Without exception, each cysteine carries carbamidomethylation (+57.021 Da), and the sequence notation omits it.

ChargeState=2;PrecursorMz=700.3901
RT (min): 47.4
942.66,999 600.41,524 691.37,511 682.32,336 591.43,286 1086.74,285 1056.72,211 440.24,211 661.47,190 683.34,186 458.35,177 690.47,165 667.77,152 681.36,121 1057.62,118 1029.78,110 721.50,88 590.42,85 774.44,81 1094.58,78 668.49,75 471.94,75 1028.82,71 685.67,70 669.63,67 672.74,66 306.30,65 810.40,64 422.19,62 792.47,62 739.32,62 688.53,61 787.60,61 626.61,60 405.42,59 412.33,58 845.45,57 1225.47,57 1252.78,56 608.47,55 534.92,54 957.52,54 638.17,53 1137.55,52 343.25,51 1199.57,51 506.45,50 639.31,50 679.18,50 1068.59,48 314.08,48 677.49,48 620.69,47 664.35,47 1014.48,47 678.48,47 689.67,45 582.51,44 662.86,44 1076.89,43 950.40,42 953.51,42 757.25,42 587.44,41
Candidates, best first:
#1 SILGSPALANAVMR (very strong, 99%)
Error: +0.2 ppm | Share of listed intensity explained: 55% | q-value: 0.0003 | From protein: U-box domain-containing protein (Tb03.25B21.20, Q57XK6) | Observed mass: 1398.766 Da | Stretches of unproven order: S1-I2, P6-A7, N10-A11, M13-R14
Assigned peaks:
942.66,999 [y9] 600.41,524 [y12^2] 691.37,511 [p-H2O^2] 682.32,336 [?] 591.43,286 [y12-H2O^2] 1086.74,285 [y11] 1056.72,211 [?] 440.24,211 [b5-H2O] 661.47,190 [y6] 683.34,186 [?] 458.35,177 [b5] 690.47,165 [?] 667.77,152 [?] 681.36,121 [?] 1057.62,118 [?] 1029.78,110 [y10] 721.50,88 [b8-H2O] 590.42,85 [y5] 774.44,81 [y7] 1094.58,78 [b12] 668.49,75 [?] 471.94,75 [y9^2] 1028.82,71 [?] 685.67,70 [?] 669.63,67 [?] 672.74,66 [?] 306.30,65 [y2] 810.40,64 [?] 422.19,62 [?] 792.47,62 [b9-H2O] 739.32,62 [?] 688.53,61 [?] 787.60,61 [?] 626.61,60 [?] 405.42,59 [y3] 412.33,58 [?] 845.45,57 [?] 1225.47,57 [?] 1252.78,56 [?] 608.47,55 [b7-H2O] 534.92,54 [?] 957.52,54 [?] 638.17,53 [?] 1137.55,52 [?] 343.25,51 [a4] 1199.57,51 [?] 506.45,50 [?] 639.31,50 [?] 679.18,50 [?] 1068.59,48 [y11-H2O] 314.08,48 [?] 677.49,48 [?] 620.69,47 [?] 664.35,47 [?] 1014.48,47 [?] 678.48,47 [?] 689.67,45 [?] 582.51,44 [?] 662.86,44 [?] 1076.89,43 [?] 950.40,42 [?] 953.51,42 [?] 757.25,42 [?] 587.44,41 [?]

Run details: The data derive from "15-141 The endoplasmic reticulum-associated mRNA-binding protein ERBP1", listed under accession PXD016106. The biological material was derived from Trypanosoma brucei. Sample conditions: material: bloodstream-form cells, affinity-purified protein complexes; extract: tandem affinity purification eluate. The protein sample was treated with trypsin for digestion. Note that the data were acquired on LTQ Orbitrap with CID fragmentation. Fragment masses are of low resolution, good to about 0.5 m/z.